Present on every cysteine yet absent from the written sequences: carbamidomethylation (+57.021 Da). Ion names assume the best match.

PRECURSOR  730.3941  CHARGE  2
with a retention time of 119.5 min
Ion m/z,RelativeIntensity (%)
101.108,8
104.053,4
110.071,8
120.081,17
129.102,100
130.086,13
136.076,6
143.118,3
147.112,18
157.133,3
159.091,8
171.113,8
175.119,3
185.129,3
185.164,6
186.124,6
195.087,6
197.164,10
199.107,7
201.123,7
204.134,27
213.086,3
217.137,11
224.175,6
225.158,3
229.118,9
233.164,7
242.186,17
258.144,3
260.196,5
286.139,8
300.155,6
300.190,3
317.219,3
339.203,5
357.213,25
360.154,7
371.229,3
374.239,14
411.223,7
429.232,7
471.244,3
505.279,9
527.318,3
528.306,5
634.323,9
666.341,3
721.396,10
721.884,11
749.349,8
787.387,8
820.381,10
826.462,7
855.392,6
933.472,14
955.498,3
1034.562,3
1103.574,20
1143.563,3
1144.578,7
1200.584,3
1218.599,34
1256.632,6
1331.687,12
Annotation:
147.112 y1 +K
204.134 y2 +G
317.219 y3 +L
374.239 y4 +G
505.279 y5 +M
634.323 y6 +E
749.349 y7 +D
820.381 y8 +A
933.472 y9 +L
1103.574 y11 +GI
1218.599 y12 +N[Deamidated]
1331.687 y13 +L
666.341 y13^2
242.186 b2 +KL
357.213 b3 +N[Deamidated]
527.318 b5 +GI
826.462 b8 +LAD
955.498 b9 +E
1143.563 b11 +MG
129.102 y1-H2O
130.086 y1-NH3
186.124 y2-H2O
300.190 y3-NH3
1200.584 y12-H2O
224.175 b2-H2O
225.158 b2-NH3
339.203 b3-H2O
101.108 a1
721.396 precursor-H2O^2
721.884 precursor-NH3^2
143.118 GI-CO internal
157.133 LA-CO internal
171.113 GI internal
185.129 LA internal
201.123 LN[Deamidated]-CO internal
229.118 LN[Deamidated] internal
286.139 LN[Deamidated]G internal
300.155 LAD internal
104.053 Imm-M
Peptide: KLN[Deamidated]GILADEMGLGK, near certain
Elemental formula: C63H110N16O21S
Precursor error: -1.1 ppm
Share of listed intensity explained: 74%
Source protein: Helicase SRCAP (SRCAP, Q6ZRS2)
Residues: 636-649
Organism: Homo sapiens
Observed mass: 1458.774 Da
Order taken from the database: G4-I5

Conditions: The sample was sourced from Homo sapiens. Sample conditions: strain: K562; treatment: none (nuclear proteome); extract: nuclear extract, FASP digest; method: label-free, SAX fractionation; fraction: SAX pH 6. The proteins were cleaved with trypsin. The data were collected using HCD fragmentation.